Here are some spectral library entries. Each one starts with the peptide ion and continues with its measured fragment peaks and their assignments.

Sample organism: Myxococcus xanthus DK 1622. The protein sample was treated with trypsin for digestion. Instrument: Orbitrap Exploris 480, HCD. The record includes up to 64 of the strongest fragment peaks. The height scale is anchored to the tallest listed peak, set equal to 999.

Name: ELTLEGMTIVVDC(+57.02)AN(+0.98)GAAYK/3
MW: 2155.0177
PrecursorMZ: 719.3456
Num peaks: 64
282.181 146
286.142 63
300.192 230
310.176 70 y_2
313.188 61
326.170 53 b_3-18
353.219 54
371.231 52
385.282 77
395.268 174
399.260 51
401.215 522
413.277 156 int. TIVV
439.253 66 b_4-18
491.229 67
492.237 158
509.273 108 y_5
512.348 85
516.244 112
527.252 101
537.340 61
555.352 129
575.280 141
586.310 58 b_5
614.809 69
615.309 153
624.302 148 y_6
625.316 75 b_6-18
626.316 157
654.422 99
664.336 71
672.331 815
681.392 284
688.363 133
695.339 103 y_7
696.330 58
726.464 188
785.416 386
797.402 54
839.415 75
846.435 108
847.443 138
855.376 121 y_8
856.456 439
857.415 223 b_8-18
875.431 81 b_8
875.964 60
881.447 125
917.492 54
922.595 96
927.488 999
937.452 55
950.393 65
970.387 342 y_9
971.406 120
988.501 54 b_9
1021.648 160
1026.561 380
1069.462 312 y_10
1070.479 140
1168.534 130 y_11
1210.590 65
1226.681 364
1228.626 154
Reliability: confident, 99%

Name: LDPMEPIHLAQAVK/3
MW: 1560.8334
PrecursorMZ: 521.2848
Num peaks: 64
261.089 39
281.051 57
283.049 54
299.060 65
301.060 75
304.165 70
307.163 68
314.097 38
318.693 48
334.153 41
335.157 86
353.172 113
358.143 259 int. PME
383.733 127 y_7^2
384.229 64
385.702 100
406.196 73
409.713 42
417.038 77
441.217 69
442.244 100
442.739 44
445.248 999 y_12^3
488.801 261 y_9^2
502.302 207
504.236 39
509.265 101
512.279 62
516.318 139 y_5
530.265 38
540.284 35
544.318 211 y_10-18^2
544.800 196
545.288 99
553.325 111 y_10^2
554.310 55
563.306 44
567.816 44
568.277 81 int. PMEPI
587.286 55
591.820 77
618.843 213 y_11^2
625.345 84
629.400 154 y_6
650.358 45
651.351 38
667.368 413 y_12^2
680.371 59
724.880 52 y_13^2
732.412 35
741.394 56
754.386 90
766.457 139 y_7
793.446 66
825.421 59
830.482 48
854.461 53
879.541 37 y_8
911.473 38
912.463 85
976.596 293 y_9
1003.601 126
1088.551 48
1105.641 82 y_10
Reliability: confident, 99%

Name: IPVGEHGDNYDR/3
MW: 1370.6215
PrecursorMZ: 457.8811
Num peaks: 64
254.149 55 int. PVG
260.629 79
288.203 291
311.137 118
324.128 50 int. GEH
333.188 59
358.705 125
372.205 89
374.191 153
383.194 52 int. PVGE
390.863 53
413.729 41
416.251 156
420.187 999 y_11^3
423.726 310
425.178 74
426.170 90
438.683 266 y_7^2
449.226 94
449.736 46
451.566 45
451.895 83
473.260 285
473.762 367
500.281 214
503.279 85
520.253 75 int. PVGEH
524.261 41
530.773 446
531.712 614 y_9^2
565.293 64
567.255 93 y_4
571.297 135
572.749 42
573.792 51
577.286 67
580.324 105
581.249 576 y_10^2
586.290 182
586.793 203
588.309 153
591.279 64
594.801 111
595.304 320
598.793 44
620.770 45 y_11-18^2
621.824 147
628.259 111
629.376 44
629.774 646 y_11^2
629.886 42
637.833 67
640.352 76
641.277 45
675.376 41
716.405 92
722.815 136
739.302 309 y_6
741.320 40
758.379 115
848.422 47
876.362 177 y_7
1062.416 177 y_9
1084.442 47
Reliability: confident, 99%